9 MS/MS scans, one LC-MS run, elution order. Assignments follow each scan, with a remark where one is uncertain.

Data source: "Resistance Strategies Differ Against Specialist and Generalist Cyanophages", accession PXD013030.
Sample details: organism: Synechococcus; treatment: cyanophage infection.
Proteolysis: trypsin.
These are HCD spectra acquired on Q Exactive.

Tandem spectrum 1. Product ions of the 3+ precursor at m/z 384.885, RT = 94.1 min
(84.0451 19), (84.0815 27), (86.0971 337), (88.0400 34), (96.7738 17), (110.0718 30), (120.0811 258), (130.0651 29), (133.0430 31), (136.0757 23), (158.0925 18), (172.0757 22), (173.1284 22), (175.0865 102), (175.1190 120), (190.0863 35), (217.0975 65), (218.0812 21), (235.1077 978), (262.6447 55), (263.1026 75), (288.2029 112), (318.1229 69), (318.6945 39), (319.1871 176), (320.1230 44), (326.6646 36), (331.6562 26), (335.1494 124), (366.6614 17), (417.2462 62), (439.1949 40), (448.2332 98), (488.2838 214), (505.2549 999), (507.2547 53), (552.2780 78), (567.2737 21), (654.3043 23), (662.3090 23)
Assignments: {"86.0971": "imm. L/I", "488.2838": "y4+", "175.1190": "y1+", "288.2029": "y2+", "552.2780": "b4+", "417.2462": "y3+", "439.1949": "b3+", "88.0400": "imm. D", "110.0718": "imm. H", "84.0451": "imm. E-H2O", "158.0925": "y1-NH3+"}
Possible peptides:
- HK[Carboxymethyl]DLIAEIR | leaning, 70%
Neutral mass: 1151.633 Da

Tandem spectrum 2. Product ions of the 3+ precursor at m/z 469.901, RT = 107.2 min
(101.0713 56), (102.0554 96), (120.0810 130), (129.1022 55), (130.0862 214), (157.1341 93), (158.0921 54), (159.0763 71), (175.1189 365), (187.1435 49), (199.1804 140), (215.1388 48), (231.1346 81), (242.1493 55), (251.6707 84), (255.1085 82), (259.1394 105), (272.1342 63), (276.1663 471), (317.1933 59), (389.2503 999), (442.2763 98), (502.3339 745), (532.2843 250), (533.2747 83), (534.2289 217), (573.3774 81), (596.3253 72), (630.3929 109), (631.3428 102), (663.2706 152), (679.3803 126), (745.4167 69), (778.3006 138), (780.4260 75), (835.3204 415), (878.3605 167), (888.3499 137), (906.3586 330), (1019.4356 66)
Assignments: -
Possible peptides: no peptide assigned
Neutral mass: 1406.681 Da

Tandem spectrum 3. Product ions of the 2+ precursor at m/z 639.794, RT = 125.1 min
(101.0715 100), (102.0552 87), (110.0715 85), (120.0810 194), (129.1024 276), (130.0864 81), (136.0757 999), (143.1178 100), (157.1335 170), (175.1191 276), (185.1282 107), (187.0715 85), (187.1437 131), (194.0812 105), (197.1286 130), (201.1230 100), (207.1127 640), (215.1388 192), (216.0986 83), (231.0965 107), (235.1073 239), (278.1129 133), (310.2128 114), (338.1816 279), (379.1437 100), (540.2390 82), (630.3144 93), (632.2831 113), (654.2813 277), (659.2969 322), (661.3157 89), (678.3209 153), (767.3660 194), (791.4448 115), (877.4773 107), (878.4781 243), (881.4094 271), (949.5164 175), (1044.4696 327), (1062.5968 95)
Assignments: {"136.0757": "imm. Y", "207.1127": "a2+", "1044.4696": "y8+", "338.1816": "y2+", "654.2813": "y5+", "175.1191": "y1+", "881.4094": "y7+", "235.1073": "b2+", "767.3660": "y6+", "120.0810": "imm. F", "278.1129": "int YN", "540.2390": "y4+"}
Possible peptides:
- SFYNLNSN[Deamidated]YR | fairly confident, 95%
Neutral mass: 1277.573 Da

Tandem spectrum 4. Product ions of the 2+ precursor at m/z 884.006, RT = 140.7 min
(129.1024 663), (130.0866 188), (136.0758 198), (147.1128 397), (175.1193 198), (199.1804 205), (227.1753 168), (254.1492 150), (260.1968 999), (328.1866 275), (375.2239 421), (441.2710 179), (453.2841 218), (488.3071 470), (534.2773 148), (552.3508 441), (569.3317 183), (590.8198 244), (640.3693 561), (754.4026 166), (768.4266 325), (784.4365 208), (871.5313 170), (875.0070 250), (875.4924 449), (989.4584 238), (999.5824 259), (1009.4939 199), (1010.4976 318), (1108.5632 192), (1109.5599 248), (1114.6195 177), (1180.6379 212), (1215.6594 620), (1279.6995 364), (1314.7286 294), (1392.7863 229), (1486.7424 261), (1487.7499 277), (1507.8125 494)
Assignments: -
Possible peptides: unknown
Neutral mass: 1765.997 Da

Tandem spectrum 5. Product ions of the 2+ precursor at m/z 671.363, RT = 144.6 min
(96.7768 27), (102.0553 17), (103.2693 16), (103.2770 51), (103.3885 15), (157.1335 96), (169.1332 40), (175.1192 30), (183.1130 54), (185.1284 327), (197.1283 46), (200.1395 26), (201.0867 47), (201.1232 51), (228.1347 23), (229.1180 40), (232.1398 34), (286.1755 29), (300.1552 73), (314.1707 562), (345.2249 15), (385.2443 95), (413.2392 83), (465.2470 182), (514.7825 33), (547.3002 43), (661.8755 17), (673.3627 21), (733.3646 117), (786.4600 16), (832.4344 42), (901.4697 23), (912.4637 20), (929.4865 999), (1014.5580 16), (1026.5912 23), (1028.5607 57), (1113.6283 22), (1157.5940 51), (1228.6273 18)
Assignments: -
Possible peptides: unknown
Neutral mass: 1340.711 Da

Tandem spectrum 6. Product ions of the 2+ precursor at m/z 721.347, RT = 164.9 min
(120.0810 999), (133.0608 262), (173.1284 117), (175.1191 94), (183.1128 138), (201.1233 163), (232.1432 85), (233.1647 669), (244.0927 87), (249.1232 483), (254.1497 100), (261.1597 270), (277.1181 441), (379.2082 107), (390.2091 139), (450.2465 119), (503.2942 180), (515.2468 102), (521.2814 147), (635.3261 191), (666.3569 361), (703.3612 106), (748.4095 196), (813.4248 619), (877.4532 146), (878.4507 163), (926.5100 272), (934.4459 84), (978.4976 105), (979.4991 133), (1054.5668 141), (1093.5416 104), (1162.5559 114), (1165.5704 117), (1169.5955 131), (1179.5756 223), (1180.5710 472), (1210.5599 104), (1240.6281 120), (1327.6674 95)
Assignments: -
Possible peptides: no peptide assigned
Neutral mass: 1440.679 Da

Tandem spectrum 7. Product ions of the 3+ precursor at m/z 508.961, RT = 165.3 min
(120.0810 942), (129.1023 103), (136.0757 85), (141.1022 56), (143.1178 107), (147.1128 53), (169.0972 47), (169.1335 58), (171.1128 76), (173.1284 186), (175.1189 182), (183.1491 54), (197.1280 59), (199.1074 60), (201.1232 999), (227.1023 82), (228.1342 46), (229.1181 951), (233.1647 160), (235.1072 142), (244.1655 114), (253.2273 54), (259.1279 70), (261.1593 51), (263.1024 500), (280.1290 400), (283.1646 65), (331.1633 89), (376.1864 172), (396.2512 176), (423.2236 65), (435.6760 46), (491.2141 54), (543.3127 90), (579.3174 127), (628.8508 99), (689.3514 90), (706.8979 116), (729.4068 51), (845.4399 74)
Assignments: {"120.0810": "imm. F", "233.1647": "a2+", "244.1655": "y2+", "129.1023": "y1-H2O+", "543.3127": "y5+", "423.2236": "int PEPV", "147.1128": "y1+", "729.4068": "y7+", "261.1593": "b2+"}
Possible peptides:
- FIPEPVISVAVEPK | tentative, 60%
Neutral mass: 1523.861 Da

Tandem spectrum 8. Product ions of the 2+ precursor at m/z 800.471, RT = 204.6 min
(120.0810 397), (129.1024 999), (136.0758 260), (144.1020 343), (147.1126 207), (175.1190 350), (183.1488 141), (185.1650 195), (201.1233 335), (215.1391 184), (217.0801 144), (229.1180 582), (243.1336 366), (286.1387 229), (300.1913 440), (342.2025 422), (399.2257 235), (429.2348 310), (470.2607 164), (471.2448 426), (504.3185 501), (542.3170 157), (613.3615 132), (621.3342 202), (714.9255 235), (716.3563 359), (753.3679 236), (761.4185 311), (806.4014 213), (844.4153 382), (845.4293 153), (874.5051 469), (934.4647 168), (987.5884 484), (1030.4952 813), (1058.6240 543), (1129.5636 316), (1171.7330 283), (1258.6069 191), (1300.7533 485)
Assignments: {"129.1024": "y1-H2O+", "1058.6240": "y9+", "504.3185": "y4+", "1300.7533": "y11+", "987.5884": "y8+", "874.5051": "y7+", "300.1913": "b2+", "120.0810": "imm. F", "761.4185": "y6+", "429.2348": "b3+", "147.1126": "y1+", "542.3170": "b4+", "613.3615": "b5+"}
Possible peptides:
- LK[Carboxymethyl]ELALLEQPFIK | tentative, 55%
Neutral mass: 1598.927 Da

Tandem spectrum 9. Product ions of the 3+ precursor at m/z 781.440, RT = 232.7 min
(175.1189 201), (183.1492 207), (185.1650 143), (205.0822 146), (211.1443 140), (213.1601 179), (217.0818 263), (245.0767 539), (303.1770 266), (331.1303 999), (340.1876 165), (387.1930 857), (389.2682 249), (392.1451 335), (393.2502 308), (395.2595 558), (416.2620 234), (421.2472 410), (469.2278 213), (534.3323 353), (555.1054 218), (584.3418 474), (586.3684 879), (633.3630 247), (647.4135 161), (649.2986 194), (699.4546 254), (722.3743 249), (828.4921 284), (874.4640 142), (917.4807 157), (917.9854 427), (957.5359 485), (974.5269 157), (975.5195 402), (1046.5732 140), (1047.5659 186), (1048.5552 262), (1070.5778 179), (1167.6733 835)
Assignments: -
Possible peptides: no peptide assigned
Neutral mass: 2341.298 Da